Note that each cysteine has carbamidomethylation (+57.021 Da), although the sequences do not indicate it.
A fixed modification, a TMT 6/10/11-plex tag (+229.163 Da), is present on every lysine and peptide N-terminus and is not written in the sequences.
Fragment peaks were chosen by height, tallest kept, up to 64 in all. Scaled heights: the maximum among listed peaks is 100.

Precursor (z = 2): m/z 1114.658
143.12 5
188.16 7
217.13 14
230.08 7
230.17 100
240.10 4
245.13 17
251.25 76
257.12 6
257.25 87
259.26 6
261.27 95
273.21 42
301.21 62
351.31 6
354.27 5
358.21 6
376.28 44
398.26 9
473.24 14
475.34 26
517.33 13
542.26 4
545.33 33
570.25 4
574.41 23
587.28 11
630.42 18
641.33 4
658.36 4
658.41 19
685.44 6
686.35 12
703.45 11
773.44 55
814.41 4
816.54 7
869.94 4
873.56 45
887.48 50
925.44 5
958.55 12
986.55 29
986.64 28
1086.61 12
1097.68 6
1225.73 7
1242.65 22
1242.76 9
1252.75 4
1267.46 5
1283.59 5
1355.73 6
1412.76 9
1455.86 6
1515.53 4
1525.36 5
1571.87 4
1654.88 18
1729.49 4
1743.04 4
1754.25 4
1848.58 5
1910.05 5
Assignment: APFIDNVQQLGLEVVK
Confidence in the match: 99%
Chemical formula: C97[13C]8H172N22[15N]2O28
Monoisotopic mass: 2227.2982 Da
Source protein: Twinfilin (MGAL_10B039668, A0A8B6C4B5)
Position in protein: 106-121
Species: Mytilus galloprovincialis
Measured neutral mass: 2227.301 Da
Labelled peaks: 217.13 int(PF-CO), 230.08 int(DN), 230.17 cleaved tag, 245.13 int(PF), 257.12 int(QQ), 273.21 a1, 301.21 b1, 358.21 int(PFI), 376.28 y1, 398.26 b2, 473.24 int(PFID), 475.34 y2, 517.33 a3, 545.33 b3, 574.41 y3, 587.28 int(PFIDN), 630.42 a4, 658.41 b4, 685.44 y4-H2O, 686.35 int(PFIDNV), 703.45 y4, 773.44 b5, 816.54 y5, 873.56 y6, 887.48 b6, 958.55 a7, 986.55 b7, 986.64 y7, 1097.68 y8-NH3, 1225.73 y9-NH3, 1242.76 y9, 1412.76 b11, 1455.86 y11

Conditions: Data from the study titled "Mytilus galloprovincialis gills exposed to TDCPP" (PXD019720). Sample from Mytilus galloprovincialis. Sample conditions: run type: fraction series; material: gills; mixed conditions: control, solvent control (acetone) and TDCPP 10 µg/L at 7 and 28 days; extract: high pH reversed-phase peptide fraction; fraction: fraction 6. Proteolysis: trypsin. Analysis was carried out on LTQ Orbitrap Elite.